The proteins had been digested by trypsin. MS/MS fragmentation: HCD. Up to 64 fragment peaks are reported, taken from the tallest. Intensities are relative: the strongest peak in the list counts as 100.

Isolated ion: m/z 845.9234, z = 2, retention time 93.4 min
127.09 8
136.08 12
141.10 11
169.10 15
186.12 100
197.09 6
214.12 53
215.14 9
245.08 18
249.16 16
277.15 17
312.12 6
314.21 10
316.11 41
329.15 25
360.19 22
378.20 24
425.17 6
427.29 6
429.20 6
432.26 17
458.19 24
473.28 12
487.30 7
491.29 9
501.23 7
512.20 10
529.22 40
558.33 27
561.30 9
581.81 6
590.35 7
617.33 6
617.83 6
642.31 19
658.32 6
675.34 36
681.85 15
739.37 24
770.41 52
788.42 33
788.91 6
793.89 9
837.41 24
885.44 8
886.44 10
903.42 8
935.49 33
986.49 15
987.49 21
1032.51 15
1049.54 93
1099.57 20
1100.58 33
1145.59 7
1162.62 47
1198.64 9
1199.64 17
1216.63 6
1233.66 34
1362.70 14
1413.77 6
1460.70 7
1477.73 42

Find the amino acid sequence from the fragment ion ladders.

The precursor, m/z 845.9234 with charge state 2+, has neutral mass 1689.832 Da.

y series, reading in from the C-terminus, initial value water plus a proton (19.018):
y ion 432.26: +413.24 = a gap, not read here
y ion 561.30: +129.04 = E
y ion 675.34: +114.04 = N
y ion 788.42: +113.08 = L/I
y ion 935.49: +147.07 = F
y ion 1049.54: +114.05 = N
y ion 1162.62: +113.08 = L/I
y ion 1233.66: +71.04 = A
y ion 1362.70: +129.04 = E
y ion 1477.73: +115.03 = D
End of the y ladder to MH+: 213.11 = a gap that could be G + R, or N + V

b series read N-terminus first; origin at a proton (1.007):
b2 214.12: +213.11 = a gap that could be G + R, or N + V
b3 329.15: +115.03 = D
b4 458.19: +129.04 = E
b5 529.22: +71.03 = A
b6 642.31: +113.09 = L/I
b8 903.42: +261.11 = a gap that could be F + N

Partial sequence: [213.11 Da]DEALNFLNE[413.24 Da]. Mass does not tell L from I, so L stands for either.

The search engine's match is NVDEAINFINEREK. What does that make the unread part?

NV weighs 213.111, for the gap of 213.11.
REK weighs 413.239, for the gap of 413.24.
Peptide mass: 1689.832 Da (calculated).

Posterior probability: 0.99
Peaks accounted for: 186.12: a2, 197.09: b2-NH3, 214.12: b2, 245.08: internal DE, 312.12: b3-NH3, 316.11: internal DEA, 329.15: b3, 429.20: internal DEAI, 432.26: y3, 458.19: b4, 501.23: a5, 512.20: b5-NH3, 529.22: b5, 561.30: y4, 581.81: y9++, 617.33: y10++, 617.83: y10++ 13C, 642.31: b6, 658.32: y5-NH3, 675.34: y5, 681.85: y11++, 739.37: y12++, 770.41: y6-H2O, 788.42: y6, 788.91: y13++, 837.41: parent-NH3++, 903.42: b8, 935.49: y7, 1032.51: y8-NH3, 1049.54: y8, 1145.59: y9-NH3, 1162.62: y9, 1216.63: y10-NH3, 1233.66: y10, 1362.70: y11, 1460.70: y12-NH3, 1477.73: y12